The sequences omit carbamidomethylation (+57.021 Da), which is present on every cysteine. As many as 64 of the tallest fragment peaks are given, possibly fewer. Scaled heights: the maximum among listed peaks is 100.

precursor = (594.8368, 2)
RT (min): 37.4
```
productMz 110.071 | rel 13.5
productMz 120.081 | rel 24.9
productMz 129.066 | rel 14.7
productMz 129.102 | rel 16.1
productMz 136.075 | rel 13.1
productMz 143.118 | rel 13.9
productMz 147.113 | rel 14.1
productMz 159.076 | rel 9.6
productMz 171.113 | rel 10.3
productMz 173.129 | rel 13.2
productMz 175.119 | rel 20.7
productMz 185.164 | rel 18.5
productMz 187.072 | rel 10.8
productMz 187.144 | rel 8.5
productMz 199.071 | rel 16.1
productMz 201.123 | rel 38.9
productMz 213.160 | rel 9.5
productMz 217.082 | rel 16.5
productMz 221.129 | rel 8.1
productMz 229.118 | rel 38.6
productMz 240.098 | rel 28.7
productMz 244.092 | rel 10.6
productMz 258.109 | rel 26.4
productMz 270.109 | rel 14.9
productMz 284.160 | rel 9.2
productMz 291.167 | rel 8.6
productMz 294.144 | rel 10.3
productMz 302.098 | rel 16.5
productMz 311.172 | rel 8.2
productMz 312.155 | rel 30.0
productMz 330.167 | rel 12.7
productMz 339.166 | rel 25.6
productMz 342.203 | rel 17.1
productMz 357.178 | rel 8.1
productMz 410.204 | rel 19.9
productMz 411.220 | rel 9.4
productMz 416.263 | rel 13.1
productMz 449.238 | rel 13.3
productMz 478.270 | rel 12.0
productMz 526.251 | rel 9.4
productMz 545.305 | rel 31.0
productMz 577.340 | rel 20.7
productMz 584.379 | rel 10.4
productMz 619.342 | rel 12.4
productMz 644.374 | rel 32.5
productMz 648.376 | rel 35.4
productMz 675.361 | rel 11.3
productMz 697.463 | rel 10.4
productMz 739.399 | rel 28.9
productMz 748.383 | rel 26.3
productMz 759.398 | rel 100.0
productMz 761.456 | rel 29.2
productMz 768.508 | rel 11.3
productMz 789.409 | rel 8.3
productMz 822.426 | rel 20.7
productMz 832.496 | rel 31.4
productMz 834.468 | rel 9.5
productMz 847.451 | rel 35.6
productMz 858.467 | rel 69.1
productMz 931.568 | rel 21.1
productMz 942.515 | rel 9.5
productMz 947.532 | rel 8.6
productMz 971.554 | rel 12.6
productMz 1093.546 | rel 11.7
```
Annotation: {"147.113": "y1", "478.270": "y4", "577.340": "y5", "648.376": "y6", "761.456": "y7", "832.496": "y8", "931.568": "y9", "258.109": "b2", "357.178": "b3", "129.102": "y1-H2O", "584.379": "y6-CH4SO", "697.463": "y7-CH4SO", "240.098": "b2-H2O", "339.166": "b3-H2O", "410.204": "b4-H2O"}
Assignment: EQVALAVAM[+15.9949]IK (confident, 99%)
Modifications: oxidation on M9
Elemental formula: C52H93N13O16S
Calculated mass: 1187.6584 Da
Error: +0.5 ppm
Bond coverage: 7 of 10
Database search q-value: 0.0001
Precursor neutral mass: 1187.659 Da
Order taken from the database: E1-Q2, A8-I10
Likely co-fragmented peptide: ESIVDVEAAVR (2+, m/z 594.31): y1 175.119, b2 217.082, b3 330.167, y4 416.263, y5 545.305, y6 644.374, y7 759.398, y8 858.467, y9 971.554

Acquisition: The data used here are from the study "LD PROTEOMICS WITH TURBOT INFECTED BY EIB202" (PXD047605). Species of origin: Scophthalmus maximus. Conditions of this sample: material: liver lipid droplets; time: 48 hours post-injection; treatment: PBS injection (control). The protein sample was treated with trypsin for digestion. For these measurements the instrument was Q Exactive HF and fragmentation was done by HCD.